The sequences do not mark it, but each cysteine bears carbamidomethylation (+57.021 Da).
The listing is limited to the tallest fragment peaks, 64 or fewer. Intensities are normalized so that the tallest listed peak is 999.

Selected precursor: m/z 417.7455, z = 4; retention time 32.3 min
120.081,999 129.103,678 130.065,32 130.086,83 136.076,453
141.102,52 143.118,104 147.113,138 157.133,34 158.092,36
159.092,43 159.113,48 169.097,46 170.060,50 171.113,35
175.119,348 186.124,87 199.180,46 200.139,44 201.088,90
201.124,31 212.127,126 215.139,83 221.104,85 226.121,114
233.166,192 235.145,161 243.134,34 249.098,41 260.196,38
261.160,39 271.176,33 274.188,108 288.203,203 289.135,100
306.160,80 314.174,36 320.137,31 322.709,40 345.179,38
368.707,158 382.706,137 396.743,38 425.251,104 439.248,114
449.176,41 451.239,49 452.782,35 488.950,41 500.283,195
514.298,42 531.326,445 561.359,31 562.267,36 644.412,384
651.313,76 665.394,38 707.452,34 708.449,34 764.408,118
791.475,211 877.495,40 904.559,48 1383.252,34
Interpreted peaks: y1+ = 175.119 | y2+ = 288.203 | y4+ = 531.326 | y5+ = 644.412 | y5++ = 322.709 | y6+ = 791.475 | y7+ = 904.559 | y7++ = 452.782 | b2+ = 186.124 | b4+ = 451.239 | b4++ = 226.121 | b6+ = 651.313 | b7+ = 764.408 | b7++ = 382.706 | b8+ = 877.495 | b8++ = 439.248 | y1-NH3+ = 158.092 | y2-NH3+ = 271.176 | y3-NH3++ = 200.139 | y4-NH3+ = 514.298 | b2-NH3+ = 169.097 | int(AE) = 201.088 | int(EI-CO) = 215.139 | int(LF-CO) = 233.166 | int(EI) = 243.134 | int(LF) = 261.160 | F immonium = 120.081
Best hit: GKQHAEILFLDKIR
Est. probability: 99%
PTMs: none; Calculated mass: 1666.9519 Da; Error: +0.6 ppm; Backbone bonds with an ion: 9 of 13; Protein match: DNA dC->dU-editing enzyme APOBEC-3 (Apobec3, Q99J72); Measured neutral mass: 1666.953 Da

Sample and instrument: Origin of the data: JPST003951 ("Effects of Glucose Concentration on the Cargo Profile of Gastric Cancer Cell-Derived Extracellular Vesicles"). The sample was obtained from Mus musculus. Sample details: strain: GAN-KP gastric cancer cells; material: extracellular vesicles from conditioned medium. Peptides were generated by digestion with trypsin. Note that the instrument was Q Exactive.